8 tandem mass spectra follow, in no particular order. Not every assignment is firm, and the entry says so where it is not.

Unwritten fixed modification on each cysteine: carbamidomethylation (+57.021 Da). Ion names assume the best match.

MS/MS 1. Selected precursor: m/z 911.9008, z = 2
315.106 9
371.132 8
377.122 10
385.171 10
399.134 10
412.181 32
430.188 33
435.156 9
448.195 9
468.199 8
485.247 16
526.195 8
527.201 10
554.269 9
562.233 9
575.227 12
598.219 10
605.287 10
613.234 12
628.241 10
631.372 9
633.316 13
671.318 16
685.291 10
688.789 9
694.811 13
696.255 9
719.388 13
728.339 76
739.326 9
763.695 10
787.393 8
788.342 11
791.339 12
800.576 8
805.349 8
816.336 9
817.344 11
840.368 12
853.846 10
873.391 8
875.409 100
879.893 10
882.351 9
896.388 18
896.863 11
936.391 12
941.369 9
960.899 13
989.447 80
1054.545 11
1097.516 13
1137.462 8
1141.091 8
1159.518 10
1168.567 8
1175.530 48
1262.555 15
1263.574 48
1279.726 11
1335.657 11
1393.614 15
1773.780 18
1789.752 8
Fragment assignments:
b4-H2O: 412.181
b4: 430.188
internal SEMS: 435.156
y3: 485.247
y5: 671.318
y11-NH3²⁺: 688.789
y6: 728.339
y13²⁺: 805.349
b7-H2O: 816.336
y7: 875.409
y8: 989.447
y9: 1175.530
y10: 1262.555
y11: 1393.614
Proposed peptide: NVSEMSWNFGGEYFR
Match confidence: high

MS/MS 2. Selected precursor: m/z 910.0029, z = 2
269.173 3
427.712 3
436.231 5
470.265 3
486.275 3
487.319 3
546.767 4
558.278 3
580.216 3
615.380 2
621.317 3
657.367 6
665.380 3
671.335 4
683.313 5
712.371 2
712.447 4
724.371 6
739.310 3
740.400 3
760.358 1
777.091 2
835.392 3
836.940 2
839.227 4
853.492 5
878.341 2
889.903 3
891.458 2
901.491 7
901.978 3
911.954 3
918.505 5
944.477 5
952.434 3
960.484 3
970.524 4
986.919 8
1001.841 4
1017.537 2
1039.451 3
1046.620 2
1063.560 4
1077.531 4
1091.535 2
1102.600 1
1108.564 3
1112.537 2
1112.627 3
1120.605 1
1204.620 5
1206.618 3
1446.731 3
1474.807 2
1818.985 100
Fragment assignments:
b4-NH3: 436.231
y4: 487.319
y5: 615.380
b15²⁺: 836.940
parent-NH3²⁺: 901.491
b9: 960.484
b10: 1091.535
b11: 1204.620
b13: 1446.731
parent: 1818.985
Proposed peptide: QARPTYATAMLQNLLK
Match confidence: fairly high

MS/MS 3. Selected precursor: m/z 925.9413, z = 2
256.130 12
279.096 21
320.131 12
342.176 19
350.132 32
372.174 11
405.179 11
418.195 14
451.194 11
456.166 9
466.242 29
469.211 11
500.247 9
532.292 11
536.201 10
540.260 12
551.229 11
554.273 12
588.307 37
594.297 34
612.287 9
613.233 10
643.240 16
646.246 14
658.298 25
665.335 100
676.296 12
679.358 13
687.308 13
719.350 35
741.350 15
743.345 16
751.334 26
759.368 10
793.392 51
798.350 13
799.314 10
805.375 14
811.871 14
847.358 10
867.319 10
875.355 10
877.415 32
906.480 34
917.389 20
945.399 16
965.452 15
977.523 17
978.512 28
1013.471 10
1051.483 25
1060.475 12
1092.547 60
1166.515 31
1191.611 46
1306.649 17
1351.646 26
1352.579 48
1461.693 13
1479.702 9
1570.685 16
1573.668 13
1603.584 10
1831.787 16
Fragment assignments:
b3: 372.174
y4: 466.242
y5: 594.297
b5-NH3: 643.240
y6: 665.335
y7: 793.392
y8: 906.480
b8: 945.399
y9: 977.523
y10: 1092.547
y11: 1191.611
y12: 1351.646
y13-H2O: 1461.693
y13: 1479.702
Proposed peptide: LEEQCVDALQAQGFSR
Match confidence: high

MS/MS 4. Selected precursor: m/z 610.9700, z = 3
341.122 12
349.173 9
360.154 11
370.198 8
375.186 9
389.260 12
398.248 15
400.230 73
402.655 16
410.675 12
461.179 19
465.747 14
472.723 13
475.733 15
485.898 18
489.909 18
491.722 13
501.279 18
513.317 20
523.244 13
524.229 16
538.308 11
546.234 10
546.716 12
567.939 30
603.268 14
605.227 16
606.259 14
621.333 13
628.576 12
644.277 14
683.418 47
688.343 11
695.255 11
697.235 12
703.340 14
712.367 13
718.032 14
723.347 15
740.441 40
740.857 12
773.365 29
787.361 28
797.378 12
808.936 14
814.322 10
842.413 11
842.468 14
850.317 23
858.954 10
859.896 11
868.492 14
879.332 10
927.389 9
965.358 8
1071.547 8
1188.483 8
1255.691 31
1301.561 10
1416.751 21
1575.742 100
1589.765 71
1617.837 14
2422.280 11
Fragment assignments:
y4: 400.230
internal GCKD: 461.179
y5: 513.317
b9²⁺: 546.234
y7: 683.418
y8: 740.441
y9: 868.492
b11-NH3: 1188.483
b12-NH3: 1301.561
y15: 1589.765
Proposed peptide: IQCGCKDTQGGLIPAGR
Match confidence: fairly high

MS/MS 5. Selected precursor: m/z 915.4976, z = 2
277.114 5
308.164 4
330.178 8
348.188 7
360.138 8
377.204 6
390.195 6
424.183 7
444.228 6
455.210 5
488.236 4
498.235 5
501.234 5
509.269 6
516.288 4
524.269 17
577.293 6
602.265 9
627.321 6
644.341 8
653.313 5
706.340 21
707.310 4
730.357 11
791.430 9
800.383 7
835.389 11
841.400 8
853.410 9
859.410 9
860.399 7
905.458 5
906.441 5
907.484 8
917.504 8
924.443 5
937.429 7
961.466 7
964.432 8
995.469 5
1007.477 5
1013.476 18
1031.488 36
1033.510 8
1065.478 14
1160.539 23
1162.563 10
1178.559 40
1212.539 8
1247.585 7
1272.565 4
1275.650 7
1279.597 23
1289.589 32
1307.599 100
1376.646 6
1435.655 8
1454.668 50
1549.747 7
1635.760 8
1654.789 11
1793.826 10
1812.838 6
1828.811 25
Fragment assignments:
y4: 516.288
y5-NH3: 627.321
y5: 644.341
y6: 791.430
y7: 905.458
y8: 1033.510
y9: 1162.563
y10: 1275.650
Proposed peptide: LLLSQLEQNFQNVQR
Match confidence: fairly high

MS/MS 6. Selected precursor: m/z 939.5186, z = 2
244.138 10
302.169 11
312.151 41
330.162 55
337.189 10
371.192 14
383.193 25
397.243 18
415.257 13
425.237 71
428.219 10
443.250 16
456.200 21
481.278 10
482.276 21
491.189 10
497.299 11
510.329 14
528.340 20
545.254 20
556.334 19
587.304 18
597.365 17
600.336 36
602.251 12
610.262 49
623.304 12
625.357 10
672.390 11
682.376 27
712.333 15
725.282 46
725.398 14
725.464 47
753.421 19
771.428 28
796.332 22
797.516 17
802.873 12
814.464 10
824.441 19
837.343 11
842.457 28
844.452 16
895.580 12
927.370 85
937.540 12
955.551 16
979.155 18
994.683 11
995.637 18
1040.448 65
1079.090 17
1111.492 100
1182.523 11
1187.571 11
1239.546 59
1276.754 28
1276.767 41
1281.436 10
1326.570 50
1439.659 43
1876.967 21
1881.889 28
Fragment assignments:
b5: 602.251
y7: 725.464
y9: 895.580
y13: 1276.767
Proposed peptide: ELCAQPGQVVAPGALLVR
Match confidence: low

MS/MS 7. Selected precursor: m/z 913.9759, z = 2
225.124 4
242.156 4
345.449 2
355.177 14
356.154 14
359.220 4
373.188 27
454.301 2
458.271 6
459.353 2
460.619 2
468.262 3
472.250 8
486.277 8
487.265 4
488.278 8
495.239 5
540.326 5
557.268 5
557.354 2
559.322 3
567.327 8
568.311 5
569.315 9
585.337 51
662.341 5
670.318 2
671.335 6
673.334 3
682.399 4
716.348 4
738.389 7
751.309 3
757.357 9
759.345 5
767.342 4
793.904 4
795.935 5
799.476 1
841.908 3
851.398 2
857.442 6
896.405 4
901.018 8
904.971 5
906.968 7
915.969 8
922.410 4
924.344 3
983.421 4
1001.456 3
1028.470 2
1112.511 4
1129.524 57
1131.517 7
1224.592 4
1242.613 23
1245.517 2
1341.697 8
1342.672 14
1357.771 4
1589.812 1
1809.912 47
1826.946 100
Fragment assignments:
b2-NH3: 225.124
b3-H2O: 355.177
b3: 373.188
b4-H2O: 468.262
b4: 486.277
b5-H2O: 567.327
b5-NH3: 568.311
b5: 585.337
y12-H2O²⁺: 662.341
y5: 670.318
y12²⁺: 671.335
y6: 757.357
b7: 799.476
y8-NH3: 896.405
parent-H2O²⁺: 904.971
y9: 1028.470
y10-NH3: 1112.511
y10: 1129.524
y11-H2O: 1224.592
y11: 1242.613
y12: 1341.697
parent: 1826.946
Proposed peptide: QLMIVITDGVSHDRDK
Match confidence: fairly high

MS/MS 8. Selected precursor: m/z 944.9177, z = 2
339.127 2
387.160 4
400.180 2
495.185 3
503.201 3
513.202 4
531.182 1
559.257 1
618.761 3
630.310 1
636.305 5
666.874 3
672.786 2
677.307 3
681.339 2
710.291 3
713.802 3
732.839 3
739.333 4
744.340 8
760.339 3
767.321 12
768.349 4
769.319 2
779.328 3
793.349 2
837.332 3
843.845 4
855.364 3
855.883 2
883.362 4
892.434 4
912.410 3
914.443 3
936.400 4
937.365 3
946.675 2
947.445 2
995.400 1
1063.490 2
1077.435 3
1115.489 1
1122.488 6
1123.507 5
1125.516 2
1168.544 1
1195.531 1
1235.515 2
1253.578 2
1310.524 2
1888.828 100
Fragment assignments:
b5-H2O: 513.202
b12-NH3²⁺: 618.761
y5: 636.305
a7: 739.333
y13²⁺: 744.340
b7: 767.321
y7-NH3: 793.349
parent-NH3²⁺: 936.400
y10: 1122.488
b12-H2O: 1235.515
parent: 1888.828
Proposed peptide: GSQEEVHPNTSSQTMEK
Match confidence: low

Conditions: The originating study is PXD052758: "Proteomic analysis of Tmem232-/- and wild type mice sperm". Species of origin: Mus musculus. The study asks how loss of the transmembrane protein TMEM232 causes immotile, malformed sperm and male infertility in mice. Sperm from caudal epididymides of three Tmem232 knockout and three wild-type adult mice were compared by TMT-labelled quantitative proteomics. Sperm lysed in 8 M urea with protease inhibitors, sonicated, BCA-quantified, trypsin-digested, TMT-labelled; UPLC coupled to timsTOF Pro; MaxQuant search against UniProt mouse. Protease used: trypsin. These spectra were measured on timsTOF Pro. Fragments with a clear isotope pattern were recalculated as singly charged ions.